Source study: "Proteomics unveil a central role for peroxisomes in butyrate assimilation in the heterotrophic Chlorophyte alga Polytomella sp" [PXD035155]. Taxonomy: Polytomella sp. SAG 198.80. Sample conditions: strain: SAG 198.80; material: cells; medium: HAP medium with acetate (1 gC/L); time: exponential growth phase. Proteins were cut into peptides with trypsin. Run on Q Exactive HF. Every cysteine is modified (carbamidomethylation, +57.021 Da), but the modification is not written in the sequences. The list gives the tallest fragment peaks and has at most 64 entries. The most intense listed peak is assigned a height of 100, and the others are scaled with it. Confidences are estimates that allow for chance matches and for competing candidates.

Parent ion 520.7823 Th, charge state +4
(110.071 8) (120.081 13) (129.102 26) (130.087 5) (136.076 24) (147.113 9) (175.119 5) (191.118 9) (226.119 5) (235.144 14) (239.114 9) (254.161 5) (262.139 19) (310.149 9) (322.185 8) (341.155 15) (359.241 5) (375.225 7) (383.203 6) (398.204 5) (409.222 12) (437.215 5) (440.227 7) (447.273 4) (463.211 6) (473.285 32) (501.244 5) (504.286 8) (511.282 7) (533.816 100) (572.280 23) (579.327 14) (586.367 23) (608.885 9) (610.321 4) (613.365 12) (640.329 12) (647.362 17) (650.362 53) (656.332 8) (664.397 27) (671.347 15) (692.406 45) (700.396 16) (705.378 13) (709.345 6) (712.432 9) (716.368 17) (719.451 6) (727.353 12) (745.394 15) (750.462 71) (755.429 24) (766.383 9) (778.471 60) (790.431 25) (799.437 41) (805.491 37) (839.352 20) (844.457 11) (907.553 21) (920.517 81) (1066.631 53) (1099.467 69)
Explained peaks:
147.113: y1 +K
262.139: y2 +D
375.225: y3 +I
1066.631: y9
533.816: y9 2+
705.378: y12 2+ +EVD
790.431: y14 2+ +AV
501.244: b4
572.280: b5 +A
671.347: b6 +V
129.102: y1-H2O
130.087: y1-NH3
844.457: b15-H2O 2+
235.144: a2
310.149: internal THA
383.203: internal PER
437.215: internal HAVE
579.327: internal PERPV
692.406: internal PERPVL
110.071: imm H
136.076: imm Y
Suggested sequence: YVTHAVEVDPERPVLIDK
Probability: 0.90
Elemental formula: C94H150N24O29; Intensity explained: 34%; Cleavages seen: 7 of 17; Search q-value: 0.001; Protein match: Carbamoyl phosphate synthase arginine-specific large chain, chloroplastic (PPAR00522_LOCUS9383, A0A7S0YCQ4); Residues: 706-723; Measured neutral mass: 2079.100 Da